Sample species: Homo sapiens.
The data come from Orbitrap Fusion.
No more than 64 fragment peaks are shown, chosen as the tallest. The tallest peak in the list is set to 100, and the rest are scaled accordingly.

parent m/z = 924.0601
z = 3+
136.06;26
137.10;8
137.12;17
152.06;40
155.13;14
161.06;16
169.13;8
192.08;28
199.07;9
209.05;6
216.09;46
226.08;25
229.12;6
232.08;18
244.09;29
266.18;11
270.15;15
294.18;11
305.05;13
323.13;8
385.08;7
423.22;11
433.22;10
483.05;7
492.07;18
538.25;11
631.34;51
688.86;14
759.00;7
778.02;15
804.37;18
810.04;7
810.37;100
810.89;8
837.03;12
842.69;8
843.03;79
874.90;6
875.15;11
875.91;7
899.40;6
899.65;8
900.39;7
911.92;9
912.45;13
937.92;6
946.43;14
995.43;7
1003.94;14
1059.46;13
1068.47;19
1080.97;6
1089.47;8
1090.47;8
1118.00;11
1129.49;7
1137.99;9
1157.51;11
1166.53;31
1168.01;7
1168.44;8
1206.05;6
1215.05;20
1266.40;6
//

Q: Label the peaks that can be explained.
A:
155.13  y1
270.15  y2
433.22  y3
631.34  y10++
688.86  y11++
810.89  y13++
911.92  y15++
995.43  y16++
843.03  y21+++
244.09  b2
137.12  y1-H2O
946.43  y16-H3PO4++
1003.94  y17-H3PO4++
1068.47  y18-H3PO4++
1118.00  y19-H3PO4++
1166.53  y20-H3PO4++
1215.05  y21-H3PO4++
226.08  b2-H2O
323.13  b3-H2O
294.18  int PPV
423.22  int PPVE
538.25  int PPVED

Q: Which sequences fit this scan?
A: {"ENPPVEDS[Phospho]SDEDDK[Label:13C(6)15N(2)]R[Label:13C(6)15N(4)]NQGNLYDK[Label:13C(6)15N(2)]": "probable", "ENPPVEDSS[Phospho]DEDDK[Label:13C(6)15N(2)]R[Label:13C(6)15N(4)]NQGNLYDK[Label:13C(6)15N(2)]": "unlikely"}
Too few site-determining ions to place the modification firmly.